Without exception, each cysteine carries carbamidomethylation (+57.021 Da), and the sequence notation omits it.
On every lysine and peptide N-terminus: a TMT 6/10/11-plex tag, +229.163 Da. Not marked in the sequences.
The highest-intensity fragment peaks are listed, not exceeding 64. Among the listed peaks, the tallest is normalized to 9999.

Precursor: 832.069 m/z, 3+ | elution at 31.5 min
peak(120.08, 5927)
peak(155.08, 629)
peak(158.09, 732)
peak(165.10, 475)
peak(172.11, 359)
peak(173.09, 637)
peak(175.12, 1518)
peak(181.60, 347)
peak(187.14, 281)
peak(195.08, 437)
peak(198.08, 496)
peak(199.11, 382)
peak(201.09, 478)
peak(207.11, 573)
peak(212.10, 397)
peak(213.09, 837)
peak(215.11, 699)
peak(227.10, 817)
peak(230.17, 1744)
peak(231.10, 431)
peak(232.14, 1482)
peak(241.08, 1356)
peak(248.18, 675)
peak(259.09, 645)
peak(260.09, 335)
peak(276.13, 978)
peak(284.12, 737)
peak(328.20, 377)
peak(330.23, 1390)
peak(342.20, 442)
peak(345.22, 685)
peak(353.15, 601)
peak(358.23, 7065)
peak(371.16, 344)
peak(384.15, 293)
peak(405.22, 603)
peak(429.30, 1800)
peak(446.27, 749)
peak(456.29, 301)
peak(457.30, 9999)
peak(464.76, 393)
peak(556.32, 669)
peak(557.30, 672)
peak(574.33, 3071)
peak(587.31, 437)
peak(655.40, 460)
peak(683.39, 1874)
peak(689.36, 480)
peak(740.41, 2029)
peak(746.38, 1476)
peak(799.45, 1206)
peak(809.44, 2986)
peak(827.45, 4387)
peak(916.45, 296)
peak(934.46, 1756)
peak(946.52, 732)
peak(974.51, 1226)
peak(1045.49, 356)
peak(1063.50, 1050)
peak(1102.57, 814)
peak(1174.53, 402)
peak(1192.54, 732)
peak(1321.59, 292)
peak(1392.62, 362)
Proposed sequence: QVPEGSFQAEEETSGDQTLGR
Certainty: firm
Next best: none
Monoisotopic mass: 2493.1822 Da; Backbone bonds with an ion: 18 of 20; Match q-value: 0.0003; Observed mass: 2493.185 Da; Stretches of unproven order: P3-E4, T13-S14
Peak assignments:
  120.08 immonium F
  158.09 y1-NH3+
  173.09 internal-AE-CO
  175.12 y1+
  199.11 internal-PE-CO
  201.09 internal-AE
  213.09 internal-ET-H2O
  215.11 y2-NH3+
  227.10 internal-PE
  230.17 cleaved tag
  231.10 internal-ET
  232.14 y2+
  241.08 internal-EE-H2O
  259.09 internal-EE
  260.09 internal-SGD
  276.13 internal-FQ
  284.12 internal-PEG
  328.20 y3-NH3+
  330.23 a1+
  345.22 y3+
  358.23 b1+
  371.16 internal-PEGS
  429.30 a2+
  446.27 y4+
  457.30 b2+
  556.32 y5-H2O+
  557.30 y5-NH3+
  574.33 y5+
  655.40 a4+
  683.39 b4+
  689.36 y6+
  740.41 b5+
  746.38 y7+
  799.45 a6+
  809.44 b6-H2O+
  827.45 b6+
  916.45 y9-H2O+
  934.46 y9+
  946.52 a7+
  974.51 b7+
  1045.49 y10-H2O+
  1063.50 y10+
  1102.57 b8+
  1174.53 y11-H2O+
  1192.54 y11+
  1321.59 y12+
  1392.62 y13+

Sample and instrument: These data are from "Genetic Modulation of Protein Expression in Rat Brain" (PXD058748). The sample originates from Rattus norvegicus. The digestion used trypsin. The spectra come from Orbitrap Fusion, and fragmentation was by HCD.